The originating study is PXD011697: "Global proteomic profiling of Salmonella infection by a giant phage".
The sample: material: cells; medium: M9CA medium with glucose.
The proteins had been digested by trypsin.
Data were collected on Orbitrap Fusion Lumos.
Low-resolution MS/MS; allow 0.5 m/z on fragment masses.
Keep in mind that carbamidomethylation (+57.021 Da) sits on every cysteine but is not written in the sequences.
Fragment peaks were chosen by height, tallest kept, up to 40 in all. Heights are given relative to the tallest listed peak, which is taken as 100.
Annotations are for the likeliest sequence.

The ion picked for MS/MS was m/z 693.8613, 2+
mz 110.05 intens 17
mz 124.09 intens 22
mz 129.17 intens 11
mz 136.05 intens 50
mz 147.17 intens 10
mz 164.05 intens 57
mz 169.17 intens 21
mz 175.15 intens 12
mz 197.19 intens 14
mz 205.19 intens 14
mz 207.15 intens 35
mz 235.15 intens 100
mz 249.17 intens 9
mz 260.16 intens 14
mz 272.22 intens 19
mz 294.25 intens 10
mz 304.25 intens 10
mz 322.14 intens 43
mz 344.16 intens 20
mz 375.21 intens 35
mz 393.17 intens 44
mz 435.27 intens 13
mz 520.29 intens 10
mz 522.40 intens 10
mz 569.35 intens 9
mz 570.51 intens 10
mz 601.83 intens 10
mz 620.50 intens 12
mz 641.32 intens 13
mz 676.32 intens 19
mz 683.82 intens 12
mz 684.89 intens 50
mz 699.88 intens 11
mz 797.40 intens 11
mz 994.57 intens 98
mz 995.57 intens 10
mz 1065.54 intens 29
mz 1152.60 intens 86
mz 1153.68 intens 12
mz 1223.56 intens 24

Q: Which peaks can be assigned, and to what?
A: 344.16: y3, 569.35: y5, 994.57: y9, 1065.54: y10, 1152.60: y11, 1223.56: y12, 164.05: b1, 235.15: b2, 322.14: b3, 393.17: b4, 522.40: b10^2, 620.50: b12^2, 304.25: b3-H2O, 375.21: b4-H2O, 136.05: a1, 207.15: a2, 294.25: a3, 684.89: precursor-H2O^2, 110.05: immonium H, 995.57: y9 isotope, 1153.68: y11 isotope

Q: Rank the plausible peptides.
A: [+26.0157]-HASAPATRPQPVE
Probability correct: 85%

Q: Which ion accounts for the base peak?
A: That peak, m/z 235.15, is b2: the first 2 residues (HA), charge 1+.

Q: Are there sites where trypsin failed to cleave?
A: Count: 0.